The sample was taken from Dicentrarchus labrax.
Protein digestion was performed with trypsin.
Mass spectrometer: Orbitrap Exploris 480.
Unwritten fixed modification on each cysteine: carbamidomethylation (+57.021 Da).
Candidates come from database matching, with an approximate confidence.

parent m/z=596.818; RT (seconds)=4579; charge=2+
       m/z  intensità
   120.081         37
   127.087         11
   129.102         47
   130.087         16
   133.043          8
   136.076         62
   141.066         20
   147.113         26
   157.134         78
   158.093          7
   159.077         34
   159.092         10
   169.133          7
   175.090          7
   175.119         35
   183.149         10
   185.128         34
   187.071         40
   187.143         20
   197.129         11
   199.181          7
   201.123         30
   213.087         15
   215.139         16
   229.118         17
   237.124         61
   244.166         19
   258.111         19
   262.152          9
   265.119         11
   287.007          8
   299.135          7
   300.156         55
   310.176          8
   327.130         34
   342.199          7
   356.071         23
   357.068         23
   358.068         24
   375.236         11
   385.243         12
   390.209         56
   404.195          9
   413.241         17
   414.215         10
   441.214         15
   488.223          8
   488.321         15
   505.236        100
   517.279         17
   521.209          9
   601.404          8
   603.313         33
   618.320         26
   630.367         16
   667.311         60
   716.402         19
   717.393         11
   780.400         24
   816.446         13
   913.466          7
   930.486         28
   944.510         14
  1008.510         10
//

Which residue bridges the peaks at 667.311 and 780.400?
Observed 113.089, residue mass 113.084, matched to leucine or isoleucine (L/I).

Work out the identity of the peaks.
120.081: imm. F
129.102: y1-H2O
130.087: y1-NH3
147.113: y1
157.134: a2
185.128: b2
300.156: b3
385.243: a4
413.241: b4
441.214: y3
521.209: int. PEFM(+15.99)
603.313: y5-CH4SO
667.311: y5
716.402: y6-CH4SO
780.400: y6
944.510: y8-CH4SO
1008.510: y8

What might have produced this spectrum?
ALDILPEFM(+15.99)K
Assignment confidence: almost certain
Competing matches: none in contention
Likely interfering peptide: TYNWLLCPK, 2+, precursor 597.80. Ions: y2 244.166, b2 265.119, y3 404.195, y4 517.279, y5 630.367, y6 816.446, y7 930.486